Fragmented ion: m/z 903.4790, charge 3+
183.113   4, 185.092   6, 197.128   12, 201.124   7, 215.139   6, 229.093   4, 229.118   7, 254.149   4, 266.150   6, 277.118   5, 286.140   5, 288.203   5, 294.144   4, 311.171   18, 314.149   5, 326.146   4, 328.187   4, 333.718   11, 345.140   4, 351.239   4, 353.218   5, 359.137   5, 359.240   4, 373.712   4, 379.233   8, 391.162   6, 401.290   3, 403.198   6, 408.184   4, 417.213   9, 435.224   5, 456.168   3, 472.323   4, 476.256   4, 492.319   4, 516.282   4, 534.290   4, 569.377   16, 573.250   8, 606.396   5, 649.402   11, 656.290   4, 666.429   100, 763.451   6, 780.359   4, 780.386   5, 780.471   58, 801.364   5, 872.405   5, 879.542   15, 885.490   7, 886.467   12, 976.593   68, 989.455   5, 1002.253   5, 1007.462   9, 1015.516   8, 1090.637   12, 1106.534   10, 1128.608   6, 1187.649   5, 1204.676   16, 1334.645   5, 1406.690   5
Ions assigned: y2 +IR = 288.20 | y3 +I = 401.29 | y4 +A = 472.32 | y5 +P = 569.38 | y6 +P = 666.43 | y6 2+ = 333.72 | y7 +N = 780.47 | y8 +V = 879.54 | y9 +P = 976.59 | y10 +N = 1090.64 | y11 +N = 1204.68 | b4 = 435.22 | b5 +V = 534.29 | b9 = 1007.46 | b10 +V = 1106.53 | b12 +LD = 1334.65 | y6-NH3 = 649.40 | y7-NH3 = 763.45 | y11-NH3 = 1187.65 | y21-H2O 2+ = 1128.61 | b4-H2O = 417.21 | b5-H2O = 516.28 | b9-H2O = 989.46 | int TV-H2O = 183.11 | int PV = 197.13 | int TV = 201.12 | int IT = 215.14 | int NN = 229.09 | int EV = 229.12 | int PPA = 266.15 | int DAV = 286.14 | int NPV = 311.17 | int NNP = 326.15 | int VLD = 328.19 | int TDQ = 345.14 | int PPAI = 379.23 | int PPAII = 492.32
Top hit: YGITVTDQEVLDAVNNPVNPPAIIR (high, 99%)
Precursor error: -1.1 ppm
Matched intensity: 78%
Cleavages seen: 15 of 24
Organism: Chlorobaculum tepidum
Observed mass: 2707.415 Da

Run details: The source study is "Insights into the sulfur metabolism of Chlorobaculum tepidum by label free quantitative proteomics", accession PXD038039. Taxonomy: Chlorobaculum tepidum TLS. Label-free proteomics of the green sulfur bacterium Chlorobaculum tepidum at different metabolic states: sulfur production (10 h), start (20 h) and end (40 h) of sulfur consumption after incubation. Whole cell lysates and purified extracellular sulfur globules were analysed. Recorded for this sample: material: whole cell lysate; time: 20 hours post incubation. Proteolysis was carried out with trypsin. Fragmentation was carried out by HCD.